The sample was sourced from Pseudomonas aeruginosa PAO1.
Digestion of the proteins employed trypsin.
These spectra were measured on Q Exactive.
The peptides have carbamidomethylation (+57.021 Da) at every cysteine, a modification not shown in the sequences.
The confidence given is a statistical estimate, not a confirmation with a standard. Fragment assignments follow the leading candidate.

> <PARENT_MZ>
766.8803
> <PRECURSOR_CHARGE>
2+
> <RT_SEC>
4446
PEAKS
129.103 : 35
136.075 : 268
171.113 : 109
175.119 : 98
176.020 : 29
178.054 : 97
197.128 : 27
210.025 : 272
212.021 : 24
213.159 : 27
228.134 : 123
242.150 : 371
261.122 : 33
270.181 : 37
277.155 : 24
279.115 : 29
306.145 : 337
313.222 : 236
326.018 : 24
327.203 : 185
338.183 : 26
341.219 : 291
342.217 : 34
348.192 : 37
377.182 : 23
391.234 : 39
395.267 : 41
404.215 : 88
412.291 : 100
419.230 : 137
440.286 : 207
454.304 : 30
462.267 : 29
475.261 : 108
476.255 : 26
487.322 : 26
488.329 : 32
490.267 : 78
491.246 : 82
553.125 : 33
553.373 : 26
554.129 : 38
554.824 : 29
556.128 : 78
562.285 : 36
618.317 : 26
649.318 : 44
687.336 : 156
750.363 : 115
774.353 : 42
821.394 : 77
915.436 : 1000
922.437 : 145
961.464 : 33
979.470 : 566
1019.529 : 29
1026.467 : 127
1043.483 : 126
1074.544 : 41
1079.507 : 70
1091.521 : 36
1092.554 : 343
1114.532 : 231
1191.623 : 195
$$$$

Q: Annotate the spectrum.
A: 136.075 -> immonium Y, 175.119 -> y1, 306.145 -> b3, 348.192 -> int(AYL), 391.234 -> a4, 419.230 -> b4, 475.261 -> y4, 490.267 -> b5, 618.317 -> b6, 687.336 -> y6, 915.436 -> y8, 1026.467 -> y9-17, 1043.483 -> y9, 1114.532 -> y10

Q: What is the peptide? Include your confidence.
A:
1. AAYLAQPMPDATQR (99%)
Probable second peptide in the scan: LGAVVIGTATSASGAEK [z=2] - 171.113 -> b2, 242.150 -> b3, 341.219 -> b4, 404.215 -> y4, 440.286 -> b5, 491.246 -> y5, 553.373 -> b6, 562.285 -> y6, 649.318 -> y7, 750.363 -> y8, 821.394 -> y9, 979.470 -> y11, 1092.554 -> y12, 1191.623 -> y13